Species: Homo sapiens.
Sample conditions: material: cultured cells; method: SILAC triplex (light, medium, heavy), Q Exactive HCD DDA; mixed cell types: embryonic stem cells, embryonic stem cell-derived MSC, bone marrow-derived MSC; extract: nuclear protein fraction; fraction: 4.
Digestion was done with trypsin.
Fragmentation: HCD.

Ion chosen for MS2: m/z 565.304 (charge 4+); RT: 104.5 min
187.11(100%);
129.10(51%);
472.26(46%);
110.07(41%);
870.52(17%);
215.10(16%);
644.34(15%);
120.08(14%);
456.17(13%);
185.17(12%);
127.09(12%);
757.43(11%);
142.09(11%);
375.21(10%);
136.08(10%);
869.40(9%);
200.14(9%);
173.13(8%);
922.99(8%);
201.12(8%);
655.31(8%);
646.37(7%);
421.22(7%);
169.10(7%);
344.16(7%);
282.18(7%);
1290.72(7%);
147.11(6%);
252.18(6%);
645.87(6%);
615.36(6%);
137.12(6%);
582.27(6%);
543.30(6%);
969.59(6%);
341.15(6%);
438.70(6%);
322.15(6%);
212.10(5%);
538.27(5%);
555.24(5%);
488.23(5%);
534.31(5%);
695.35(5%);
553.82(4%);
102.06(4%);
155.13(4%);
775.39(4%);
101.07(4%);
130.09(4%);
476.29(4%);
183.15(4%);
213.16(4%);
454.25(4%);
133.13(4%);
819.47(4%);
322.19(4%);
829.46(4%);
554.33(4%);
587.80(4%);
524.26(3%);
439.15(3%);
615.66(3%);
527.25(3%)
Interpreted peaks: 187.11 -> a2+, 129.10 -> y1-H2O+, 472.26 -> y4+, 110.07 -> H immonium, 870.52 -> y8+, 215.10 -> b2+, 644.34 -> y6+, 456.17 -> int PNED, 185.17 -> int VL-CO, 757.43 -> y7+, 375.21 -> y3+, 869.40 -> b8+, 200.14 -> int AK, 922.99 -> y17++, 646.37 -> y12++ M+1, 421.22 -> int VPSH, 169.10 -> int AP, 1290.72 -> y12+, 147.11 -> y1+, 645.87 -> y12++, 543.30 -> y5+, 341.15 -> int PNE, 322.15 -> int PSH, 212.10 -> int PN, 534.31 -> int PSHVL, 553.82 -> y10++, 102.06 -> E immonium, 130.09 -> y1-NH3+, 476.29 -> y9-H2O++, 213.16 -> int VL, 454.25 -> y4-H2O+, 524.26 -> b10-H2O++, 615.66 -> y17+++
Peptide call: DVAKPNEDVPSHVLITAPPMK, secure, 99%
Chemical formula: C100H164N26O31S
Bond coverage: 12 of 20
Species: Homo sapiens
Precursor neutral mass: 2257.187 Da